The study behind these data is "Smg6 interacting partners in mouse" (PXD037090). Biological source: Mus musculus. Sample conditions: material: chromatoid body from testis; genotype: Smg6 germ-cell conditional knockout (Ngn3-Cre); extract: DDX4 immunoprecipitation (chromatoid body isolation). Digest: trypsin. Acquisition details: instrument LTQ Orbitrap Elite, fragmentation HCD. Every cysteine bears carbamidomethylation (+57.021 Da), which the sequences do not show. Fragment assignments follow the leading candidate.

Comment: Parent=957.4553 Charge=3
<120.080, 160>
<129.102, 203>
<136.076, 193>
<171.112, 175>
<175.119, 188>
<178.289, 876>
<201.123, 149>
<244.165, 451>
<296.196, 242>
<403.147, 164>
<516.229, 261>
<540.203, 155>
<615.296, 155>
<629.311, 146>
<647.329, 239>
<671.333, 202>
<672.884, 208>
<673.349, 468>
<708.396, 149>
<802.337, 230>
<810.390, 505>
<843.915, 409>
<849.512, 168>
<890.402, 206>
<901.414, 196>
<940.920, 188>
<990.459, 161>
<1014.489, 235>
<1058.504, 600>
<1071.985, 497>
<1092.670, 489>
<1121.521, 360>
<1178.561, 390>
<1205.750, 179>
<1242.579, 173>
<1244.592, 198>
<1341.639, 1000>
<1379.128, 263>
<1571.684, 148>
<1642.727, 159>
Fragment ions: 120.080 immonium F; 136.076 immonium Y; 171.112 b2; 175.119 y1; 201.123 int. VT; 403.147 int. GSEE; 516.229 b5; 629.311 b6; 647.329 y5; 810.390 y6; 890.402 y14^2; 940.920 y15^2; 990.459 y16^2; 1058.504 y8; 1071.985 y17^2; 1121.521 y18^2; 1242.579 y20^2; 1244.592 y9; 1341.639 y10; 1379.128 y23^2; 1571.684 y12; 1642.727 y13
Potential peptides:
- IGSEELVYVTHADDPWTFYCQLAR (99%)
Molecular formula: C130H188N32O40S
Calculated monoisotopic mass: 2869.3381 Da
Precursor mass error: +2.1 ppm
Matched intensity: 53%
Bond coverage: 17 of 23
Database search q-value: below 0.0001
Protein: Tudor domain-containing protein 6 (Tdrd6, P61407)
Residues: 989-1012
Organism: Mus musculus
Neutral mass: 2869.344 Da